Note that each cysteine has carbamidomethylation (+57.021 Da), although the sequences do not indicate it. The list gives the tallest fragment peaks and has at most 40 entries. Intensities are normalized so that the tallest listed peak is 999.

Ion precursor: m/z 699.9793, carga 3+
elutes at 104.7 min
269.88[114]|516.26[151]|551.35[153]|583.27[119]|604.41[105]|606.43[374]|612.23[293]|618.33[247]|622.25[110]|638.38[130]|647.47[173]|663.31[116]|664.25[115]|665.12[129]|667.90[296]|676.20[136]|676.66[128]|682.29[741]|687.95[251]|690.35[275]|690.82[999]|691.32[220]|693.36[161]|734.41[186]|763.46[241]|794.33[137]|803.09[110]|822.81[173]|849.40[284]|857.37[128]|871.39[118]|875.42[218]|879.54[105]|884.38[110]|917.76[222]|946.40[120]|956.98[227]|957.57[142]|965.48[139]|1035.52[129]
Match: ALDPWYEANYPDFPPM(ox)R
Conf.: probable, 90%
PTMs: oxidation on M16 | Theoretical neutral mass: 2096.9302 Da | Cleavages seen: 5 of 16 | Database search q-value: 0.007
What each peak is:
* 612.23 = y10(2+) or b10(2+)
* 875.42 = y7 or b7
* 516.26 = y4
* 957.57 = y15(2+)
* 857.37 = b7-H2O or y7-H2O
* 946.40 = b8
* 583.27 = b5
* 663.31 = y5

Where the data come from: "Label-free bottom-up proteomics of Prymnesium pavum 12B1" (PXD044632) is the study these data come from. The sample comes from Prymnesium parvum. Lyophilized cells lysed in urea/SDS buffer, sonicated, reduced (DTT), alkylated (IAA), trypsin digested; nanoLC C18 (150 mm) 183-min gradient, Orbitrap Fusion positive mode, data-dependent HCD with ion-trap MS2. Sample details: strain: 12B1; material: lyophilized cell pellet; extract: tryptic peptides (urea/SDS lysate). Protease used: trypsin. Acquisition: CID on Orbitrap Fusion. Low-resolution MS/MS; allow 0.5 m/z on fragment masses.